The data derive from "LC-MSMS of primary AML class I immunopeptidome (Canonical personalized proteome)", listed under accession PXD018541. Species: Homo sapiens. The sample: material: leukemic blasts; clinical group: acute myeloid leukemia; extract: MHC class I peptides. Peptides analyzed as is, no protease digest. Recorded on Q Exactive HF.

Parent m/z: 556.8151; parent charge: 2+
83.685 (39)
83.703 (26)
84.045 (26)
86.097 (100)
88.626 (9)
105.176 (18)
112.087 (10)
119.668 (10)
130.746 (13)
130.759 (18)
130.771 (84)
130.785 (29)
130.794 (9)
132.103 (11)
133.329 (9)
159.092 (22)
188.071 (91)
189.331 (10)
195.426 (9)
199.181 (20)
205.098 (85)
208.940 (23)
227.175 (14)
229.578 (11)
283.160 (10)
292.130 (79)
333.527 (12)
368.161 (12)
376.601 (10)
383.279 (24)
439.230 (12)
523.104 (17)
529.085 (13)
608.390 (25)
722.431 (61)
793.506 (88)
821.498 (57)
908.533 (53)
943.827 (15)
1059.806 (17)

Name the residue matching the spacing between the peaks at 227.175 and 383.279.
The observed gap, 156.104, agrees with the residue mass of arginine (R), 156.101.

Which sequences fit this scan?
IIRPQNVSW (almost certain)

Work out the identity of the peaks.
| m/z | ion |
|---|---|
| 84.045 | immonium Q-NH3 |
| 86.097 | immonium L/I |
| 112.087 | immonium R-NH3 |
| 159.092 | immonium W |
| 199.181 | a2 |
| 205.098 | y1 |
| 227.175 | b2 |
| 292.130 | y2 |
| 383.279 | b3 |
| 439.230 | internal PQNV |
| 608.390 | b5 |
| 722.431 | b6 |
| 793.506 | a7 |
| 821.498 | b7 |
| 908.533 | b8 |

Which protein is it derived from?
Pseudouridylate synthase 7 homolog (PUS7, Q96PZ0), residues 578 to 586.